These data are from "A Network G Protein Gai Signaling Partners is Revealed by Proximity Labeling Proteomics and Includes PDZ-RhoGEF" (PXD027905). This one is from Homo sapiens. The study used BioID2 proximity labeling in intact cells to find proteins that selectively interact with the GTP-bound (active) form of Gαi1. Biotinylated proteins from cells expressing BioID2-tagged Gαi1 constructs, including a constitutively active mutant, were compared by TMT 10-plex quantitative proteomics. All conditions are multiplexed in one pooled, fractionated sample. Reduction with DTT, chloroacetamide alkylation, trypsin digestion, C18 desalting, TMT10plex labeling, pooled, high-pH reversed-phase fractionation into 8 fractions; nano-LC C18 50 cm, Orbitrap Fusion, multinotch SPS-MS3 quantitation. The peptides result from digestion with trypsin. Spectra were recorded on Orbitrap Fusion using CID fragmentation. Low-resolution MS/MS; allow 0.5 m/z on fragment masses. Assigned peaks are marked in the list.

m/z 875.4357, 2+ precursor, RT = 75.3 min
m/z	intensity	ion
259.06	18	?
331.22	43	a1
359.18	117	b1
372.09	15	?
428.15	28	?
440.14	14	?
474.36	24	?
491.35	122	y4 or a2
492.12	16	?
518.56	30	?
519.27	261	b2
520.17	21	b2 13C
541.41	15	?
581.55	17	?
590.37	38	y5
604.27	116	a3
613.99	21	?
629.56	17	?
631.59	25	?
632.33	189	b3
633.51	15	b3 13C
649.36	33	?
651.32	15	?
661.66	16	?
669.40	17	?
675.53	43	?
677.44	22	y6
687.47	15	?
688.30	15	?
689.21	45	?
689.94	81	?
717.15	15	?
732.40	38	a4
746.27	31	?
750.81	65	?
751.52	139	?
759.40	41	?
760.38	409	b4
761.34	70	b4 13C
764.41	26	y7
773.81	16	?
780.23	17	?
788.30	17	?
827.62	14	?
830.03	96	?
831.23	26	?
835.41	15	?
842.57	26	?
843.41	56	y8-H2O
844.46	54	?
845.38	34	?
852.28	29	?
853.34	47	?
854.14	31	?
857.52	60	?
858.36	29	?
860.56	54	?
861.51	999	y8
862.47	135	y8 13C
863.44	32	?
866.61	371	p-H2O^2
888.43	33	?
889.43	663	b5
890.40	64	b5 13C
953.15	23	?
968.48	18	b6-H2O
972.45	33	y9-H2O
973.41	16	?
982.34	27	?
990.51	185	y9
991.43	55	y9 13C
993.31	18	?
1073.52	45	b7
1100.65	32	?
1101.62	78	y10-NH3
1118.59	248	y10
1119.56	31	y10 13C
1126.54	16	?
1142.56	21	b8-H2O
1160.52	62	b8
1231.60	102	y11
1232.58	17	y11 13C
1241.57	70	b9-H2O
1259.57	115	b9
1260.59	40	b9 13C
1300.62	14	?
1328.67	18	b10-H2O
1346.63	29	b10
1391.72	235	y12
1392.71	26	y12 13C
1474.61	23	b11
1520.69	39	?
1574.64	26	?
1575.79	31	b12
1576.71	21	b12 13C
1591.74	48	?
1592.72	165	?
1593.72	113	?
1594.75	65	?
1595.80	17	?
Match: (+229.16)-EC(+57.02)IQEPSSVSQTR (confident)
Modifications: a TMT 6/10/11-plex tag on the N-terminus and carbamidomethylation on C2
Formula: C68[13C]4H121N20[15N]O27S
Monoisotopic mass: 1748.8566 Da
Mass error: +0.1 ppm
Share of listed intensity explained: 72%
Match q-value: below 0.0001
Protein: Utrophin (UTRN, P46939)
Precursor neutral mass: 1748.857 Da